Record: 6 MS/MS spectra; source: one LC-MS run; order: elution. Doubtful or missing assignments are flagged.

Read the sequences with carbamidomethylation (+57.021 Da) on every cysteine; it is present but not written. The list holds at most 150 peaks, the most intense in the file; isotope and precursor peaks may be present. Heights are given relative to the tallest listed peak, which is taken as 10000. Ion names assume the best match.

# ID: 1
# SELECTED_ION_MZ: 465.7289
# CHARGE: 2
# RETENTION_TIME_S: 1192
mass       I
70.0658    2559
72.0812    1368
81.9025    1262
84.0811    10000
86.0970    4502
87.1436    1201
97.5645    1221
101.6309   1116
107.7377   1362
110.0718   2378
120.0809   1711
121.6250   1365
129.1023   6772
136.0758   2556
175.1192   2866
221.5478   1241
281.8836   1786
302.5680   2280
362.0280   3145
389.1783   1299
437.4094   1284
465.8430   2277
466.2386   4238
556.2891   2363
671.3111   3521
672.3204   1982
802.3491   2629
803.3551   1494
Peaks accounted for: 84.0811 [imm(K-NH3)]; 120.0809 [imm(F)]; 136.0758 [imm(Y)]; 175.1192 [y1]; 556.2891 [y4]; 671.3111 [y5]; 672.3204 [y5 iso1]; 802.3491 [y6]; 803.3551 [y6 iso1]
Call: KMDAYFR
Match confidence: fairly confident
Modified residues: none
Elemental formula: C42H63N11O11S
Matched intensity: 41%
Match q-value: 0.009

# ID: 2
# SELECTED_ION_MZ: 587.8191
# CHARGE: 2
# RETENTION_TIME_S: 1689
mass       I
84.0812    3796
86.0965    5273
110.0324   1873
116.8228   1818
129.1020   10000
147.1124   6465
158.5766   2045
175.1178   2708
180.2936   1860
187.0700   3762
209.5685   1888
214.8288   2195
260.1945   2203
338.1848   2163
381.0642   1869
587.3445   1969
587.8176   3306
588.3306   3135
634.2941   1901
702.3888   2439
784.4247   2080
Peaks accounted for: nothing assigned
Call: no reliable match

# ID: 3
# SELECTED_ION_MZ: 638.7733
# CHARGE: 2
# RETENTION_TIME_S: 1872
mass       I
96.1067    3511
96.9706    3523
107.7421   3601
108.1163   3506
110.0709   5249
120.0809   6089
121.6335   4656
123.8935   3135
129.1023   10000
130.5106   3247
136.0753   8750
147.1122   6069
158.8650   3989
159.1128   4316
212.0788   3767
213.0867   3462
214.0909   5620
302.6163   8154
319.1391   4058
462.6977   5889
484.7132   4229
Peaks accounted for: nothing assigned
Call: none found

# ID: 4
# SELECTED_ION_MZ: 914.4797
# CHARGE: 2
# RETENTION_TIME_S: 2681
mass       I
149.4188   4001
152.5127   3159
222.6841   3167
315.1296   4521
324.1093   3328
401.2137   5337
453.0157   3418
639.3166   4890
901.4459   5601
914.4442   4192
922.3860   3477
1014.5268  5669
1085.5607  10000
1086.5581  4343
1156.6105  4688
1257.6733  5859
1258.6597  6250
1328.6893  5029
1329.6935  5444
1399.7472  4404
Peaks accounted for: nothing assigned
Call: no reliable match

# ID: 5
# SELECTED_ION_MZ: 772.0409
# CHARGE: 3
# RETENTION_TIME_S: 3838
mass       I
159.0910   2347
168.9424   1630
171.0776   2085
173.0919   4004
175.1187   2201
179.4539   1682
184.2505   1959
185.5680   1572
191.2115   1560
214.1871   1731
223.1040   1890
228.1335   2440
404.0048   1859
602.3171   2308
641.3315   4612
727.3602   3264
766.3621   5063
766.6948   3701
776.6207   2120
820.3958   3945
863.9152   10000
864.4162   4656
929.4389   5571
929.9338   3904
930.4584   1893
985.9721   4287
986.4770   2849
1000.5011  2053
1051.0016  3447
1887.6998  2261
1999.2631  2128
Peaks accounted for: nothing assigned
Call: unidentified

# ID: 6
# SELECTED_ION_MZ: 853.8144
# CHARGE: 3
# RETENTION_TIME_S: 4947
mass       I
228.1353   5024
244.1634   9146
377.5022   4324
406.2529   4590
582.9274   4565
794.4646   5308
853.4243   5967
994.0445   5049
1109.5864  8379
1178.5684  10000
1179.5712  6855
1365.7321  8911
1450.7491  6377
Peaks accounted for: 244.1634 [y2]; 794.4646 [y8]; 994.0445 [y19 2+]; 1365.7321 [y13]
Call: LGTTVTPAQVILAWSQVGGHSVIPK
Match confidence: tentative

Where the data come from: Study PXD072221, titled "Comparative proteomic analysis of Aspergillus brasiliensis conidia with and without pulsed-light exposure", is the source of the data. Material from Aspergillus brasiliensis CBS 101740 was analysed. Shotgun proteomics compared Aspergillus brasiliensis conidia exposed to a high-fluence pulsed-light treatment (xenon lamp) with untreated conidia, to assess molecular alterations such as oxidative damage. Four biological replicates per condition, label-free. Experimental condition: strain: CBS 101740; material: conidia; treatment: pulsed light; dose: 1.24 J/cm2. Protease used: trypsin. The spectra were recorded on Q Exactive HF.